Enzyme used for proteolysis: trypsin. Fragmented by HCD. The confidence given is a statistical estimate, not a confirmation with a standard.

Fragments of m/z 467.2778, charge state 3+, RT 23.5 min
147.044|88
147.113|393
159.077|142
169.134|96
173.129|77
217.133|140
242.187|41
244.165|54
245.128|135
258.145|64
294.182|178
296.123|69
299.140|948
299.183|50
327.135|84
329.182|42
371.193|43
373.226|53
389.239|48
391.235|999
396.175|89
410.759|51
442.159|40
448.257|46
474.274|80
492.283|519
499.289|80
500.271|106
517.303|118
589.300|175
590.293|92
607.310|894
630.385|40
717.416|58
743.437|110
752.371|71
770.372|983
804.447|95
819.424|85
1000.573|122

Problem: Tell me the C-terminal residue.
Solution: Lysine, symbol K.

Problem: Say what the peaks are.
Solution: y1+ +K (147.113), y3+ +IE (389.239), y4+ +Q (517.303), y5+ +I (630.385), y6+ +S (717.416), y7+ +S (804.447), y9+ +PV (1000.573), b2+ +SA (159.077), y2-H2O+ (258.145), y4-H2O+ (499.289), y4-NH3+ (500.271), a3+ (244.165), internal SIQ (329.182), internal QIE (371.193)

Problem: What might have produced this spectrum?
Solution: SAIKPVSSIQIEK (confidence 99%)
Likely co-fragmented peptide: YYDTPFK/2 at m/z 467.22, with y2+ (294.182), b2+ (327.135), y3+ (391.235), b3+ (442.159), y4+ (492.283), y5+ (607.310), y6+ (770.372)